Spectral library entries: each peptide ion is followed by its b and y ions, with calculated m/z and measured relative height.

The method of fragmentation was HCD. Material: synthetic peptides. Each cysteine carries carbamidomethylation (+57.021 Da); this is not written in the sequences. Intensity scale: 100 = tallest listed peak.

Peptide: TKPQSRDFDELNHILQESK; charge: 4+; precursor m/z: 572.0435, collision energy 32
686.008|100 = y17+++
604.330|19 = y5
234.145|15 = y2
230.150|11 = b2
717.414|10 = y6
427.740|8 = y7++
147.113|7 = y1
854.473|5 = y7
605.825|4 = y10++
716.347|4 = b12++
491.246|3 = y4
363.187|3 = y3
484.762|3 = y8++
968.516|3 = y8
784.876|3 = b13++
541.304|2 = y9++
915.953|2 = y15++
653.657|2 = y16+++
602.783|1 = b10++
610.971|1 = y15+++
663.338|1 = y11++
523.587|1 = b13+++
542.293|1 = b5
736.873|1 = y12++
1204.559|1 = b10
659.325|1 = b11++

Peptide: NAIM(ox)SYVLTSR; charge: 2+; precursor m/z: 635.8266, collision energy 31
825.446|100 = y7
972.482|76 = y8
186.087|55 = b2
299.171|48 = b3
575.351|35 = y5
476.283|34 = y4
738.414|31 = y6
363.199|19 = y3
1085.566|16 = y9
175.119|9 = y1
543.287|8 = y9++
262.151|8 = y2
486.745|8 = y8++
446.207|6 = b4
533.239|1 = b5
795.371|1 = b7
696.302|1 = b6

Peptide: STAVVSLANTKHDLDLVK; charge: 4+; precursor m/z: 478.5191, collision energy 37
147.113|100 = y1
839.462|87 = y7
627.346|77 = y11++
727.404|69 = y13++
189.087|58 = b2
246.181|49 = y2
359.265|36 = y3
702.403|34 = y6
683.888|33 = y12++
776.938|31 = y14++
587.376|30 = y5
967.557|30 = y8
591.828|28 = y10++
260.124|26 = b3
359.193|25 = b4
534.806|20 = y9++
474.292|19 = y4
1253.685|18 = y11
420.235|16 = y7++
1068.605|15 = y9
1182.648|14 = y10
719.388|8 = b14++
484.282|7 = y8++

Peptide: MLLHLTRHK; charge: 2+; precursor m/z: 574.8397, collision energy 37
654.405|100 = y5
791.464|85 = y6
245.132|72 = b2
396.235|70 = y6++
541.320|61 = y4
904.548|43 = y7
147.113|24 = y1
452.777|22 = y7++
495.275|15 = b4
284.172|13 = y2
865.508|12 = b7
509.319|11 = y8++
440.273|8 = y3
608.359|7 = b5
1017.632|6 = y8
358.216|5 = b3
501.787|4 = b8++
433.257|3 = b7++
1002.567|2 = b8